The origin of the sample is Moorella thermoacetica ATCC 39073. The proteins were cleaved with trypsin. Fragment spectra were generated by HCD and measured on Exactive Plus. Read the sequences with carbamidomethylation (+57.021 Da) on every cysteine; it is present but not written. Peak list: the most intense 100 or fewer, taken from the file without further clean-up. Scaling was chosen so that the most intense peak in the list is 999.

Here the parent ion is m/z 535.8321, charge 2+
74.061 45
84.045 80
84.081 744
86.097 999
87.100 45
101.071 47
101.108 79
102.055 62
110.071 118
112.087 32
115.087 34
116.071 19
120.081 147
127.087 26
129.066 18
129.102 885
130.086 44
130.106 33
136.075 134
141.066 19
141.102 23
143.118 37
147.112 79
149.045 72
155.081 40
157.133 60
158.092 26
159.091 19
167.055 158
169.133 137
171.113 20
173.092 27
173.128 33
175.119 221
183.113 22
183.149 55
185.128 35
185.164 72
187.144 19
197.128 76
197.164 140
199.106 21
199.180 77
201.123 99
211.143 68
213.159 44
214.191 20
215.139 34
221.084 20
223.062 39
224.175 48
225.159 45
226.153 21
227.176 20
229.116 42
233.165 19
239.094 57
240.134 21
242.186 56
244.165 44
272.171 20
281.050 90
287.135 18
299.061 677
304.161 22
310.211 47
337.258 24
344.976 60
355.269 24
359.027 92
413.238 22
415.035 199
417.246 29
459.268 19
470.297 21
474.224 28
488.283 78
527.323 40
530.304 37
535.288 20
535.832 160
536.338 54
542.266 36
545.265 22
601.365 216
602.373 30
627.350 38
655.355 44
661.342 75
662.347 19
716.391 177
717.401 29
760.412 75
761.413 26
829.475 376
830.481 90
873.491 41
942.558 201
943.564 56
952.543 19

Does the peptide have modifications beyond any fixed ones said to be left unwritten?
No, none.

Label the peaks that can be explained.
84.045  E-H2O immonium
84.081  K-NH3 immonium
86.097  L/I immonium
87.100  L/I immonium iso1
101.108  a1
102.055  E immonium
112.087  R-NH3 immonium
158.092  y1-NH3
175.119  y1
214.191  a2
224.175  b2-H2O
225.159  b2-NH3
242.186  b2
287.135  y2-NH3
304.161  y2
337.258  b3-H2O
355.269  b3
413.238  int(LDLA)
417.246  y3
470.297  b4
488.283  y4
527.323  precursor-NH3(2+)
535.832  precursor(2+)
536.338  precursor(2+) iso1
601.365  y5
602.373  y5 iso1
716.391  y6
717.401  y6 iso1
829.475  y7
830.481  y7 iso1
942.558  y8
943.564  y8 iso1

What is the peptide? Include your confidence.
KLLDLALER [very high, 99%]